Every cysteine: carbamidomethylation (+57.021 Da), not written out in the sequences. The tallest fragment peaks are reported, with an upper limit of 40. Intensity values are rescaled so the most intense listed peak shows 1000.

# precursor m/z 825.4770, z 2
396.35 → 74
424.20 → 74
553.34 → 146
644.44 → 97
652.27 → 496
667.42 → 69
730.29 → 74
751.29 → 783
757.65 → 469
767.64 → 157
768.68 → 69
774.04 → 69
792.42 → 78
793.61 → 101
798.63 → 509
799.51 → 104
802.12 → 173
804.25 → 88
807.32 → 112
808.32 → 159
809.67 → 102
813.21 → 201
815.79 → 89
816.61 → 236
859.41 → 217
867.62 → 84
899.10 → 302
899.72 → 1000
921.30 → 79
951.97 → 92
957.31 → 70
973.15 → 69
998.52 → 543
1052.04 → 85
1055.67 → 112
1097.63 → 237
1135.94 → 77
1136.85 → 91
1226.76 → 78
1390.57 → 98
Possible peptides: no confident match
Measured neutral mass: 1648.939 Da

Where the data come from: Sample source (organism): Homo sapiens. Recorded for this sample: strain: BT474; material: isolated integrin-associated adhesion complexes. Tandem mass spectra were obtained on LTQ FT. Fragment masses are of low resolution, good to about 0.5 m/z.